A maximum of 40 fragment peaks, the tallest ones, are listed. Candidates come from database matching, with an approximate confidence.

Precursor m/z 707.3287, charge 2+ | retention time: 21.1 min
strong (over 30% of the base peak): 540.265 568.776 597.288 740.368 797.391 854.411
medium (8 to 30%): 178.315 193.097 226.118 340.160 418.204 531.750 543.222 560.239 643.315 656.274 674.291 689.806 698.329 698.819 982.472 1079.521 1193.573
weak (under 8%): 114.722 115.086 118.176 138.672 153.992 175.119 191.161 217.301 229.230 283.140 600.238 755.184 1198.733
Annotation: [(175.119, "y1"), (193.097, "a2"), (226.118, "PQ internal"), (283.140, "GPQ internal"), (340.160, "GGPQ internal"), (418.204, "y4"), (531.750, "y11-NH3++"), (540.265, "y11++"), (543.222, "b6-NH3"), (568.776, "y12++"), (597.288, "y13++"), (600.238, "b7-NH3"), (643.315, "y6"), (656.274, "b8-H2O"), (674.291, "b8"), (698.329, "precursor-H2O++"), (698.819, "precursor-NH3++"), (740.368, "y7"), (797.391, "y8"), (854.411, "y9"), (982.472, "y10"), (1079.521, "y11"), (1193.573, "y13")]
Candidate: GYGGPQGGPPQGGER
Confidence in the match: very high
PTMs: none; Elemental formula: C59H88N20O21; Calculated mass: 1412.6433 Da; Explained intensity: 87%; Bonds covered: 10 of 14; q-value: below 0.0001; Residues the ladder does not order: G1-Y2, P10-Q11, G12-E14

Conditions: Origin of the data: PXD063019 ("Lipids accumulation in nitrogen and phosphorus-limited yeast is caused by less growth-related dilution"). Species listed for the study: Yarrowia lipolytica and Rhodotorula toruloides. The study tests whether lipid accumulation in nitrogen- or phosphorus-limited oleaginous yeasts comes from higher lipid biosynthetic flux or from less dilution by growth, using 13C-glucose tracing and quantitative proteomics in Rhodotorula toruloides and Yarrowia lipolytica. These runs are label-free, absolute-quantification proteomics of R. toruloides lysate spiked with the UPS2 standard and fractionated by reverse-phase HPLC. Cryomilled cells lysed in SDS, reduced, NEM-alkylated, methanol-chloroform precipitated, UPS2 spiked, LysC/trypsin digested, medium-pH reverse-phase fractionated into 24 fractions; label-free DDA on nLC-1200 with Orbitrap Fusion Lumos, 90-min gradient. Experimental condition: strain: IFO0880; material: cells; method: label-free data-dependent acquisition, Orbitrap Fusion Lumos. Digestion: trypsin. These are HCD spectra.